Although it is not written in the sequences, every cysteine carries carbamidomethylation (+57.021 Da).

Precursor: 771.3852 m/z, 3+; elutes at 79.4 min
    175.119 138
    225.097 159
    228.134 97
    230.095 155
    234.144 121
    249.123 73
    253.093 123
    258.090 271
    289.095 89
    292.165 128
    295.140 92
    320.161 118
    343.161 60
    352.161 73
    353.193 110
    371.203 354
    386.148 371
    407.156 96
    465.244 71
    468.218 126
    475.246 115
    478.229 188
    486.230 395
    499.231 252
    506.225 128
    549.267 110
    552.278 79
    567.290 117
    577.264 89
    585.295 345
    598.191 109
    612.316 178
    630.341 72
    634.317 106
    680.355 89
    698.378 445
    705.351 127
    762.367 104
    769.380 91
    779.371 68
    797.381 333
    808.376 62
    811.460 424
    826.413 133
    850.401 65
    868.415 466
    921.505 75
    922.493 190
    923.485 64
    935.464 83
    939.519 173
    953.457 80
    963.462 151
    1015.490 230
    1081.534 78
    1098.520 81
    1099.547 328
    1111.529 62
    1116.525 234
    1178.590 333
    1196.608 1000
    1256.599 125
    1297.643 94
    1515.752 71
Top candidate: YKGEYGVAFTPCQLLVDHSK (almost certain)
Modifications: only the fixed ones | Monoisotopic mass: 2311.1307 Da | Precursor error: +1.3 ppm | Cleavages seen: 14 of 19 | From protein: 3-hydroxyacyl-CoA dehydrogenase C-terminal domain-containing protein (g.34300, A0A1B6F8H7) | Position in protein: 315-334 | Measured neutral mass: 2311.134 Da | Order not shown by the fragments: Y1-K2, G3-E4, Y5-V7, S19-K20
Peak assignments: [(225.097, "internal HS"), (228.134, "internal GVA"), (230.095, "internal PC-CO"), (234.144, "y(2)"), (249.123, "internal FT"), (253.093, "internal DH"), (258.090, "internal PC"), (289.095, "internal CQ"), (292.165, "b(2)"), (320.161, "internal YGV"), (352.161, "internal VDH"), (353.193, "y(3)-H2O"), (371.203, "y(3)"), (386.148, "internal PCQ"), (407.156, "internal GEYG"), (465.244, "internal LVDH"), (468.218, "y(4)-H2O"), (478.229, "b(4)"), (486.230, "y(4)"), (499.231, "b(9)-H2O 2+"), (567.290, "y(5)-H2O"), (585.295, "y(5)"), (612.316, "internal PCQLL"), (698.378, "y(6)"), (769.380, "a(7)"), (779.371, "b(7)-H2O"), (797.381, "b(7)"), (811.460, "y(7)"), (850.401, "b(8)-H2O"), (868.415, "b(8)"), (921.505, "y(8)-H2O"), (922.493, "y(8)-NH3"), (939.519, "y(8)"), (1015.490, "b(9)"), (1081.534, "y(9)-H2O"), (1098.520, "b(10)-H2O"), (1099.547, "y(9)"), (1116.525, "b(10)"), (1178.590, "y(10)-H2O"), (1196.608, "y(10)"), (1297.643, "y(11)"), (1515.752, "y(13)")]

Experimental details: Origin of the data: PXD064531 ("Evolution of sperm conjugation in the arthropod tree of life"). Sample conditions: organism: Cuerna striata; material: spermatostyles (pooled from several males); extract: SDS-PAGE gel slice, in-gel tryptic digest; fraction: gel slice 2. Proteins were digested with trypsin. The spectra were recorded on Orbitrap Fusion Lumos.